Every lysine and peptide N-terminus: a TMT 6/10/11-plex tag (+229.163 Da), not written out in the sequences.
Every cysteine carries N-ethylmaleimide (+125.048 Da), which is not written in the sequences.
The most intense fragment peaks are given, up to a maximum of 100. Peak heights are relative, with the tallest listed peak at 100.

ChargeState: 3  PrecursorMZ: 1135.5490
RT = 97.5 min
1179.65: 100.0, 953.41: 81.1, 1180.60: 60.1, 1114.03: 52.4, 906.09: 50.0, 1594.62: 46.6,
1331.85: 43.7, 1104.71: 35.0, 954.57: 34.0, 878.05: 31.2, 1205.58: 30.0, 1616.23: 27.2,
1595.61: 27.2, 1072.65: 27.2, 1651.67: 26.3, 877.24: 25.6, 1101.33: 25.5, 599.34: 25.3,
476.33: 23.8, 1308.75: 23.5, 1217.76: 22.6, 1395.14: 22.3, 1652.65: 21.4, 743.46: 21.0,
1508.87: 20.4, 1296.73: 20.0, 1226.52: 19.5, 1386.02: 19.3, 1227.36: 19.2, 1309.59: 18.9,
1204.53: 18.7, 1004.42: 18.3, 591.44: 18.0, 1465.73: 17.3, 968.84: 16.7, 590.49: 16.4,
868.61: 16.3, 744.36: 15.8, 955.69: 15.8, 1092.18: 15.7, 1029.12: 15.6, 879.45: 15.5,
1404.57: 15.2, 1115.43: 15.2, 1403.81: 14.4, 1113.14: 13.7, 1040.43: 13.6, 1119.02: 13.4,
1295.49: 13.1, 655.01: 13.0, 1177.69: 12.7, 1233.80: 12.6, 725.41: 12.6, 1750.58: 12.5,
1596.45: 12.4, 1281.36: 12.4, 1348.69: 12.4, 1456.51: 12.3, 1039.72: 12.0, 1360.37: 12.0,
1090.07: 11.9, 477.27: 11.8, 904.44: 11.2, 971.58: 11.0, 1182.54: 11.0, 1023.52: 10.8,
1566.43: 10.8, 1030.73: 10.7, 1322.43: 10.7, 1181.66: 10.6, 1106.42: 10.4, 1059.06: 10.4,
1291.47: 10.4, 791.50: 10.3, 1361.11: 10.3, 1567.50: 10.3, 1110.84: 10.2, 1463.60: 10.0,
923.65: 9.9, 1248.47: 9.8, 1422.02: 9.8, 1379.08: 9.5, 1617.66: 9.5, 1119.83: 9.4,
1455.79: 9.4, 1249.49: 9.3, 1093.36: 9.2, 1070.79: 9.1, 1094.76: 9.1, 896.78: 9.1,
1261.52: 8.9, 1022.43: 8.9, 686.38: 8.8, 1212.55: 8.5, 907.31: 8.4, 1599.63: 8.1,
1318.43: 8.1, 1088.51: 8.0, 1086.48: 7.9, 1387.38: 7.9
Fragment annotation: 599.34 y5; 686.38 y6 +S; 743.46 y7 +G; 953.41 y9 +PL; 1179.65 y11 +PE; 590.49 y11^2; 1308.75 y12 +E; 655.01 y12^2; 1455.79 y13 +F; 1599.63 y15 +GS; 906.09 y18^2 +GPG; 971.58 y19^2 +M; 1029.12 y20^2 +D; 1072.65 y21^2 +S; 1101.33 y22^2 +G; 476.33 b2 +FV; 1004.42 b7; 1204.53 b9 +EA; 1261.52 b10 +G; 1348.69 b11 +S; 1463.60 b12 +D; 1594.62 b13 +M; 1651.67 b14 +G; 1226.52 b22^2; 1331.85 b24^2 +PL; 1360.37 b25^2 +G; 1403.81 b26^2 +S; 1508.87 b28^2 +PL; 1566.43 b29^2 +D; 725.41 y7-18; 1104.71 b20-18^2; 954.57 y9 13C; 1180.60 y11 13C; 1309.59 y12 13C; 1595.61 b13 13C; 1652.65 b14 13C
Best candidate: FVPSQDTEAGSDMGPGGSFEPEPLGSPLDVR - 0.99
PTMs: only the fixed ones
Elemental formula: C145[13C]4H227N36[15N]O52S
Monoisotopic mass: 3403.6081 Da
Intensity explained: 51%
Backbone bonds with an ion: 18 of 30
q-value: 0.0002
Residues whose order the peaks leave open: F1-V2, P3-T7, E8-A9, P15-G16, G17-S18, P21-E22, P23-L24, P27-L28, V30-R31

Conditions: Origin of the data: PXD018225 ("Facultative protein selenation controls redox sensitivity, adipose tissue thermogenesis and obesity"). The analysed material came from Mus musculus. Digestion of the proteins employed trypsin. Spectra were recorded on LTQ Orbitrap Velos using CID fragmentation. Low-resolution MS/MS; allow 0.5 m/z on fragment masses.